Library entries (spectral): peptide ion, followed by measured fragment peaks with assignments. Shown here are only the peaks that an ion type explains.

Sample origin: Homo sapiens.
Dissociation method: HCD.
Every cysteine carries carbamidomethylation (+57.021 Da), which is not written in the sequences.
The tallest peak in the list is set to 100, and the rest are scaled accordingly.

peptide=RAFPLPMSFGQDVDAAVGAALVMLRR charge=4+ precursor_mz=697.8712
120.08 / 48 Imm-F
175.12 / 8 y1
186.09 / 4 internal-GQ
201.11 / 6 internal-PM-CO
207.11 / 7 internal-SF-CO
229.10 / 6 internal-PM
235.11 / 4 internal-SF
236.64 / 4 b4++
298.12 / 15 internal-PMS-H2O
301.11 / 5 internal-GQD
316.13 / 8 internal-PMS
341.70 / 9 b6++
375.21 / 20 b3
441.73 / 4 b8-H2O++
493.80 / 5 y9++
543.34 / 4 y10++
557.36 / 25 a5
578.85 / 7 y11++
585.35 / 100 b5
614.37 / 37 y12++
671.88 / 33 y13++
721.42 / 34 y14++
735.38 / 11 y21+++
778.93 / 38 y15++
785.45 / 7 a7
813.44 / 16 b7
834.45 / 8 y16-NH3++
842.96 / 15 y16++
862.96 / 7 y17-NH3++
871.47 / 58 y17++
882.46 / 18 b8-H2O
900.47 / 23 b8
945.00 / 14 y18++
945.51 / 18 y18++ M+1
969.57 / 5 y9-NH3
980.01 / 4 y19-NH3++
988.52 / 23 y19++
1019.55 / 5 a9
1047.54 / 6 b9
1054.04 / 7 y20++
1102.57 / 7 y21++
Assignment confidence: confident

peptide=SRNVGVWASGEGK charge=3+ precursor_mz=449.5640
129.10 / 11 y1-H2O
130.09 / 3 y1-NH3
147.11 / 4 y1
159.09 / 79 Imm-W
186.12 / 9 y2-H2O
187.07 / 4 internal-GE
204.13 / 31 y2
227.11 / 3 b2-NH3
230.13 / 5 internal-WA-CO
244.14 / 4 b2
257.64 / 3 b5++
258.12 / 5 internal-WA
274.10 / 3 internal-SGE
315.17 / 7 y3-H2O
331.12 / 2 internal-SGEG
333.18 / 5 y3
358.18 / 8 b3
359.16 / 30 y7-NH3++
367.68 / 6 y7++
390.20 / 24 y4
400.21 / 8 b7++
429.26 / 5 a4
435.73 / 5 b8++
457.25 / 5 b4
459.22 / 5 y5-H2O
477.23 / 71 y5
486.28 / 6 a5
497.24 / 3 b5-NH3
514.27 / 79 b5
530.26 / 9 y6-H2O
548.27 / 79 y6
585.35 / 69 a6
613.34 / 100 b6
716.34 / 4 y7-H2O
734.34 / 40 y7
799.42 / 13 b7
Assignment confidence: confident

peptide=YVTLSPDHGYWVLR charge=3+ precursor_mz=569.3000
110.07 / 12 Imm-H
136.08 / 100 Imm-Y
175.12 / 18 y1
187.15 / 24 internal-TL-CO
213.09 / 13 internal-PD
215.14 / 16 internal-TL
235.15 / 94 a2
263.14 / 22 b2
288.21 / 4 y2
302.17 / 6 internal-TLS
346.18 / 5 b3-H2O
364.19 / 5 b3
465.76 / 22 y7++
523.27 / 7 y8++
562.79 / 8 y9-H2O++
571.80 / 48 y9++
606.31 / 6 y10-H2O++
615.31 / 60 y10++
671.86 / 10 y11++
672.36 / 10 y11++ M+1
713.37 / 9 y12-H2O++
722.38 / 53 y12++
736.43 / 5 y5
771.92 / 8 y13++
772.42 / 10 y13++ M+1
793.44 / 30 y6
930.50 / 18 y7
1045.53 / 7 y8
1142.59 / 21 y9
1229.62 / 10 y10
Assignment confidence: confident

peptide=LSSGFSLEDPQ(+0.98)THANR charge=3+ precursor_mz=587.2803
102.06 / 14 Imm-E
110.07 / 23 Imm-H
120.08 / 87 Imm-F
173.13 / 67 a2
175.12 / 17 y1
177.10 / 9 internal-GF-CO
183.11 / 12 b2-H2O
199.11 / 7 internal-PQ(+0.98)-CO
201.12 / 53 b2
205.10 / 6 internal-GF
214.08 / 8 internal-SSG-H2O
227.10 / 9 internal-PQ(+0.98)
232.09 / 5 internal-SSG
235.11 / 6 internal-FS
270.15 / 8 b3-H2O
274.12 / 14 internal-SGF-H2O
289.16 / 9 y2
292.13 / 14 internal-SGF
299.66 / 8 y5++
327.17 / 7 b4-H2O
360.20 / 20 y3
379.16 / 9 internal-SSGF
403.70 / 6 y7-H2O++
412.70 / 52 y7++
445.19 / 6 internal-SLED
470.22 / 13 y8++
497.26 / 17 y4
525.73 / 8 y9-H2O++
534.74 / 11 y9++
591.28 / 13 y10++
598.31 / 22 y5
634.80 / 23 y11++
727.35 / 9 y6
736.84 / 6 y13++
780.36 / 7 y14++
823.87 / 5 y15++
824.40 / 100 y7
939.43 / 30 y8
1068.47 / 26 y9
1181.55 / 9 y10
1268.58 / 9 y11
Assignment confidence: confident